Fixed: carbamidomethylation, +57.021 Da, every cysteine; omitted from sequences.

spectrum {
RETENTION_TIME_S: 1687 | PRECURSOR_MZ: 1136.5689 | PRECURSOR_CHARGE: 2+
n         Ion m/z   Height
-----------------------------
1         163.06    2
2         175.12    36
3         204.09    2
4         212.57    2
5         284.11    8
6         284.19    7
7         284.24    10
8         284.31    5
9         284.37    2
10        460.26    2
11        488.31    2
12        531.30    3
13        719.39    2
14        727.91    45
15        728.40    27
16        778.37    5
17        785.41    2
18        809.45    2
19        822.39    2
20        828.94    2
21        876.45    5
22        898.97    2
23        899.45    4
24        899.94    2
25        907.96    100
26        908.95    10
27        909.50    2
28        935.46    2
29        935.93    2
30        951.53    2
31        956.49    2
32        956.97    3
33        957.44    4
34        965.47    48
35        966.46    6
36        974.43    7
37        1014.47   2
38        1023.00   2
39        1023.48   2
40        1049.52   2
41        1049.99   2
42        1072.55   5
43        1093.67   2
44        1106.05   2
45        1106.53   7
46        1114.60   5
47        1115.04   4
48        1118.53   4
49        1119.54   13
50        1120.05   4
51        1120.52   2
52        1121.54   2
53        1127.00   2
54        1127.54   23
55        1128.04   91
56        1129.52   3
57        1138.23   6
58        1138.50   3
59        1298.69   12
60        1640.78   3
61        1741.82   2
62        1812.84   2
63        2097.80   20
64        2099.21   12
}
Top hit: NIDDGTSDRPYSHALVAGIDR
P(correct): 0.99
Formula: C95H150N30O35
Theoretical neutral mass: 2271.0880 Da
Precursor mass error: +15.5 ppm
Explained intensity: 65%
Assigned peaks: y1 = 175.12 | y4 = 460.26 | y5 = 531.30 | y13-NH3^2 = 719.39 | y13^2 = 727.91 | y14^2 = 785.41 | y15^2 = 828.94 | y17-H2O^2 = 898.97 | y17-NH3^2 = 899.45 | y17^2 = 907.96 | b18^2 = 935.46 | y9 = 951.53 | y18-H2O^2 = 956.49 | y18-NH3^2 = 956.97 | y18^2 = 965.47 | b9 = 974.43 | y19-NH3^2 = 1014.47 | y19^2 = 1023.00 | b20^2 = 1049.52 | prec-H2O^2 = 1127.54 | prec-NH3^2 = 1128.04 | y12 = 1298.69 | b16 = 1741.82 | b17 = 1812.84

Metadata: The analysed material came from Homo sapiens. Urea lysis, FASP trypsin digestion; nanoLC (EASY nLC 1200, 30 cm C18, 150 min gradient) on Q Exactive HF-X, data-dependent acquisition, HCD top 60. Experimental condition: strain: HK-2; material: cells; treatment: sodium oxalate. The enzyme used for digestion was trypsin. Note that fragmentation was by HCD.